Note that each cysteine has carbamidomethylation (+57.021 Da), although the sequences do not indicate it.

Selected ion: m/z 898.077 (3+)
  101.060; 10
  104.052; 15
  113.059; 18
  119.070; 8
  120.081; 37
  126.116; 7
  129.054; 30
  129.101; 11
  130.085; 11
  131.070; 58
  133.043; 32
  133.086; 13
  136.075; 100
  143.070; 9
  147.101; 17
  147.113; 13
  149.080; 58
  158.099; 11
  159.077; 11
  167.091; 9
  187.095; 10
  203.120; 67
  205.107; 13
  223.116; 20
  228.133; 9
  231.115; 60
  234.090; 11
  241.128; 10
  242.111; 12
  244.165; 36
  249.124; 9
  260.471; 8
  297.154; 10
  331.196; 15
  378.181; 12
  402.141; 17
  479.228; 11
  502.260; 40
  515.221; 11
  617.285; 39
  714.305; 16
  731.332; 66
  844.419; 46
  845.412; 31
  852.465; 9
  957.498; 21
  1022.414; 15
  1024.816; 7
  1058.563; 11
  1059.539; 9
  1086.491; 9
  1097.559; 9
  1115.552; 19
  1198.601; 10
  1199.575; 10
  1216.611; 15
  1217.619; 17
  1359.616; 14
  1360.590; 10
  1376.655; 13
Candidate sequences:
  MVFTSSADGGSYICTGTLLNN[Deamidated]GNSPK	98%
Calculated monoisotopic mass: 2691.2156 Da | Neutral mass: 2691.209 Da
Labelled peaks: 147.11 (y1), 244.17 (y2), 331.20 (y3), 502.26 (y5), 617.29 (y6), 731.33 (y7), 844.42 (y8), 957.50 (y9), 1058.56 (y10), 1115.55 (y11), 1216.61 (y12), 1376.66 (y13), 231.12 (b2), 378.18 (b3), 479.23 (b4), 129.10 (y1-H2O), 130.09 (y1-NH3), 714.31 (y7-NH3), 1097.56 (y11-H2O), 1198.60 (y12-H2O), 1199.58 (y12-NH3), 1359.62 (y13-NH3), 1022.41 (b11-H2O), 203.12 (a2), 159.08 (int SA), 228.13 (int LN), 249.12 (int FT), 104.05 (immonium M), 120.08 (immonium F), 133.04 (immonium C(cam)), 136.08 (immonium Y), 1217.62 (y12 iso1)

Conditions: Enzyme: trypsin. Measured on Q Exactive (HCD).